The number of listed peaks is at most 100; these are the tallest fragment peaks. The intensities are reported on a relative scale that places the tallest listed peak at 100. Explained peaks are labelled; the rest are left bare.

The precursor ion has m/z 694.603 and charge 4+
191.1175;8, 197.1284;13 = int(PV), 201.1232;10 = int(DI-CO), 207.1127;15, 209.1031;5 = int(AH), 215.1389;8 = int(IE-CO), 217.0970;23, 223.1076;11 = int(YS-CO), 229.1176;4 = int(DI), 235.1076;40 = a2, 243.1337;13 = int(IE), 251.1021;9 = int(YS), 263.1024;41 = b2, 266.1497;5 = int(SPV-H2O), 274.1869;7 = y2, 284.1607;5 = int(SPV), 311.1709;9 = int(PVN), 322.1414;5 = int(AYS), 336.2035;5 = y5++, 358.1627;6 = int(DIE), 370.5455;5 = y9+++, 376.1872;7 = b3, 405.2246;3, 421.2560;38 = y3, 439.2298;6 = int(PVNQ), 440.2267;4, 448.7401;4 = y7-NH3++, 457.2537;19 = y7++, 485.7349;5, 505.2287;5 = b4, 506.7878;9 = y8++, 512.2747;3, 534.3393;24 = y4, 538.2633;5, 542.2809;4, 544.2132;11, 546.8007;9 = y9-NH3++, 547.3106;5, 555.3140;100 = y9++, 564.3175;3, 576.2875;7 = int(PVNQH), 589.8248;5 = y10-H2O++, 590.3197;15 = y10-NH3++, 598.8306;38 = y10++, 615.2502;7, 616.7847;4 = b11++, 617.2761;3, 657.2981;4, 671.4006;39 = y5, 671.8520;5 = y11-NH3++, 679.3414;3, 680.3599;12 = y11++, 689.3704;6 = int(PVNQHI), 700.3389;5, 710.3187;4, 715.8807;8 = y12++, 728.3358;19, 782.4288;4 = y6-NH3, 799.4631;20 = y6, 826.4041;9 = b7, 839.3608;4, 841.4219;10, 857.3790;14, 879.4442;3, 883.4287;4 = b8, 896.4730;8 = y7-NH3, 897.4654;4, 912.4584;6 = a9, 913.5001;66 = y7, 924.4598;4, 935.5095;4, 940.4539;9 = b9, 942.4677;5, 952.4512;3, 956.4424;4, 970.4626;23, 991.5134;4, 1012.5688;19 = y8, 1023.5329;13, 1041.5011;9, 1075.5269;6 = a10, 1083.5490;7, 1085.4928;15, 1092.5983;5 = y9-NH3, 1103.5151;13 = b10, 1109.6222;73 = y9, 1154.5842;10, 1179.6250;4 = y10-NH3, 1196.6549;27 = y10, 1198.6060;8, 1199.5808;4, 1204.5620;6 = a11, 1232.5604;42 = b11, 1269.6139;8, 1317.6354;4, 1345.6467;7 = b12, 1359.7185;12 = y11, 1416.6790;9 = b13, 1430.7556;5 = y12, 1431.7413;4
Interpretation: FDIELAHGGYELAYSPVNQHIFVR (firm)
Monoisotopic mass: 2774.3816 Da; Share of listed intensity explained: 75%; Backbone bonds with an ion: 19 of 23; Residues whose order the peaks leave open: F1-D2, L5-H7, V23-R24

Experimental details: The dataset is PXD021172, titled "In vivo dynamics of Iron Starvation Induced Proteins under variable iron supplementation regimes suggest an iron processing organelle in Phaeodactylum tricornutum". Sample source (organism): Phaeodactylum tricornutum. Experimental condition: material: cells. The proteins underwent trypsin digestion. Data acquired on Q Exactive Plus.